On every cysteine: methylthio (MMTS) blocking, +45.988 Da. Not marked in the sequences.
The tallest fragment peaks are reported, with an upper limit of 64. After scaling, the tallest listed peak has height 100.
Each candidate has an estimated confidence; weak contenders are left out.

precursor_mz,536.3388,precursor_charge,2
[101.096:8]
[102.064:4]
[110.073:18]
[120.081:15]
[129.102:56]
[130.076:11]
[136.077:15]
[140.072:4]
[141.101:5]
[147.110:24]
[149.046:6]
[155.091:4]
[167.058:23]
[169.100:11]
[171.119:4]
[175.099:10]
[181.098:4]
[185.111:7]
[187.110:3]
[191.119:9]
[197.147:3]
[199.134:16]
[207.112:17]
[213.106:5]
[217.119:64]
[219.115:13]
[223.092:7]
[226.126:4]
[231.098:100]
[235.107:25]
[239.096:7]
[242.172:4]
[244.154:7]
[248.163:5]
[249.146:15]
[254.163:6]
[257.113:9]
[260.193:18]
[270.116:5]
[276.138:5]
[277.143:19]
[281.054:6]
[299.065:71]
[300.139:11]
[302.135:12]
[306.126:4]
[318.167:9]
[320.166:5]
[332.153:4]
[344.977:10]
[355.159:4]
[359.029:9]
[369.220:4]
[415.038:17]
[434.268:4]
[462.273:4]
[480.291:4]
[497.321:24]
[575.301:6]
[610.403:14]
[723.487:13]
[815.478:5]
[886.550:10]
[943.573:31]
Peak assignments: 497.321 = y4, 610.403 = y5 +L, 723.487 = y6 +L, 886.550 = y7 +Y, 943.573 = y8 +G, 462.273 = b4, 129.102 = y1-H2O, 480.291 = y4-NH3, 169.100 = b2-NH3, 136.077 = imm. Y
Likeliest peptide: KGYLLPRPK
Conf.: highly likely, 90%
Molecular formula: C51H86N14O11 | Mass error: +2.8 ppm | Neutral mass: 1070.663 Da

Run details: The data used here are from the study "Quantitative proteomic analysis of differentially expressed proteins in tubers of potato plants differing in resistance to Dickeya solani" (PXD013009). The material is from Solanum tuberosum. Sample details: material: tuber tissue. The digesting enzyme was trypsin. Note that the instrument was Q Exactive.